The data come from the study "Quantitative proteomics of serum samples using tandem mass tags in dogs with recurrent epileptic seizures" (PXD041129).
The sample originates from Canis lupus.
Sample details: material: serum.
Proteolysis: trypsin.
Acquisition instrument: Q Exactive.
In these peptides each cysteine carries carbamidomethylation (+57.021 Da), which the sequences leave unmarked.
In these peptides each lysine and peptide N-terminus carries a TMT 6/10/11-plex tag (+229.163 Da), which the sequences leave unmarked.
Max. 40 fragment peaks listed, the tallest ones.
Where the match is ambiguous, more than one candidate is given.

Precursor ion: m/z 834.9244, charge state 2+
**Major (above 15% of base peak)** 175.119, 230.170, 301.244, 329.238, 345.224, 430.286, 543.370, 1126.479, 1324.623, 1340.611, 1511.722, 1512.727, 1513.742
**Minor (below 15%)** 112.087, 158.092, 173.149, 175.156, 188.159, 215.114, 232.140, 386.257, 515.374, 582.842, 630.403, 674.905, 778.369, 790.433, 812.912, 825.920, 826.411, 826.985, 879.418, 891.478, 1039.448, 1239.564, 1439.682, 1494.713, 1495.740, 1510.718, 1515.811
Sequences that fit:
1. VTISCTGSSSN(+0.98)IGR (99%)
Theoretical neutral mass: 1667.8351 Da
Precursor mass error: -0.5 ppm
Explained intensity: 78%
Bonds covered: 9 of 13
Order not fixed by the main ion series: G7-N11
Peak annotations:
ion	m/z
imm. R-NH3	112.087
y1-NH3	158.092
y1	175.119
y2-NH3	215.114
whole tag	230.170
y2	232.140
a1	301.244
b1	329.238
y3	345.224
b2	430.286
a3	515.374
b3	543.370
b4	630.403
y8	778.369
b5	790.433
p-H2O++	825.920
p-NH3++	826.411
y9	879.418
b6	891.478
y10	1039.448
y11	1126.479
y12	1239.564
b11	1324.623
y13	1340.611